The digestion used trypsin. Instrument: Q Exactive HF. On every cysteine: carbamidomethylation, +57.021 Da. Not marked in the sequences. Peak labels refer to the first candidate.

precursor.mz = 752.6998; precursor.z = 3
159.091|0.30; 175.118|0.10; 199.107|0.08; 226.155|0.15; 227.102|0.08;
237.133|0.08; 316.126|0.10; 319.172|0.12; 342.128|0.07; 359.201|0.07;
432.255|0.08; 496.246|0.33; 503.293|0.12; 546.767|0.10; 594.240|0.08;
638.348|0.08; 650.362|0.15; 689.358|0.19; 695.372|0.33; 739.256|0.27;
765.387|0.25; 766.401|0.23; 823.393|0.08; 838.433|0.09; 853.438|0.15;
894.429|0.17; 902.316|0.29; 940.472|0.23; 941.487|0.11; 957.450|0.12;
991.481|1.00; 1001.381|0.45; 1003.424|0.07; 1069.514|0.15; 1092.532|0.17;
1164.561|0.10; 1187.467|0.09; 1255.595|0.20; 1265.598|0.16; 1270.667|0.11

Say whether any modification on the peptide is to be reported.
Nope.

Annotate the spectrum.
991.481: y(9); 496.246: y(9)++; 765.387: y(7); 1255.595: y(11); 894.429: y(8); 1092.532: y(10); 1265.598: b(11); 226.155: internal PK; 650.362: y(6); 319.172: y(3); 503.293: y(5); 175.118: y(1); 546.767: y(10)++; 1164.561: b(10); 838.433: b(8); 432.255: y(4); 227.102: internal PE; 199.107: internal TP; 342.128: internal PED

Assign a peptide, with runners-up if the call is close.
VPKPGTEEYYTPEDFAIGSR (99%)

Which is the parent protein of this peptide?
DM10 domain-containing protein (A0A7M7LR58), residues 455 to 474.

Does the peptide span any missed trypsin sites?
No, none.

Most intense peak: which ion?
m/z 991.481: y(9), the last 9 residues (PEDFAIGSR), charge 1+.

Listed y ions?
y1, y3, y4, y5, y6, y7, y8, y9, y10 and y11.